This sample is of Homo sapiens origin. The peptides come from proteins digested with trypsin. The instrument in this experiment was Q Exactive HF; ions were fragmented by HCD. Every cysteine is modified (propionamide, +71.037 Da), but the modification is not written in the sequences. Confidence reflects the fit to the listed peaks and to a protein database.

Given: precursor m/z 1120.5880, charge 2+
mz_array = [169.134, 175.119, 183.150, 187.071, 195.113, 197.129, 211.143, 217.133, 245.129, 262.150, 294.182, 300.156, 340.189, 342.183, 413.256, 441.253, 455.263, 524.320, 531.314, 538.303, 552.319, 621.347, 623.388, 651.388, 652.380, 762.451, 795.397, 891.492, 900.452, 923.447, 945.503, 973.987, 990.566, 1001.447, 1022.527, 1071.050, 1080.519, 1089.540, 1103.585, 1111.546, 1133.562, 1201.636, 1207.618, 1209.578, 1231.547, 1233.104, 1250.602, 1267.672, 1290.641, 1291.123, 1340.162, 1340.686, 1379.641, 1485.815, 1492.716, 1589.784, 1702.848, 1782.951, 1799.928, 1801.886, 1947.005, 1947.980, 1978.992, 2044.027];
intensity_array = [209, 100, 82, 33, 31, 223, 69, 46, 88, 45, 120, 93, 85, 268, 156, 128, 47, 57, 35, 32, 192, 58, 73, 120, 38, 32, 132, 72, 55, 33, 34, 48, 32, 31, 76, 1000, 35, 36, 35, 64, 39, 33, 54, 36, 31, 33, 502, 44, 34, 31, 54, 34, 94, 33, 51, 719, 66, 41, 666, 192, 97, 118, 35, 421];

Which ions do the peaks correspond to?
175.12 is y1, 621.35 is y4, 1250.60 is y9, 1379.64 is y10, 1492.72 is y11, 1589.78 is y12, 795.40 is y12^2, 1702.85 is y13, 1799.93 is y14, 900.45 is y14^2, 1947.01 is y15, 973.99 is y15^2, 2044.03 is y16, 1022.53 is y16^2, 1071.05 is y17^2, 197.13 is b2, 294.18 is b3, 441.25 is b4, 538.30 is b5, 651.39 is b6, 990.57 is b9, 169.13 is a2, 413.26 is a4, 623.39 is a6, 183.15 is internal PL-CO, 195.11 is internal PP, 211.14 is internal PL, 217.13 is internal PF-CO, 245.13 is internal PF, 340.19 is internal PLE, 342.18 is internal PPF, 455.26 is internal PFPL, 552.32 is internal PPFPL

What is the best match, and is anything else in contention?
VPPFPLPLEPCTQEFLWR - 99%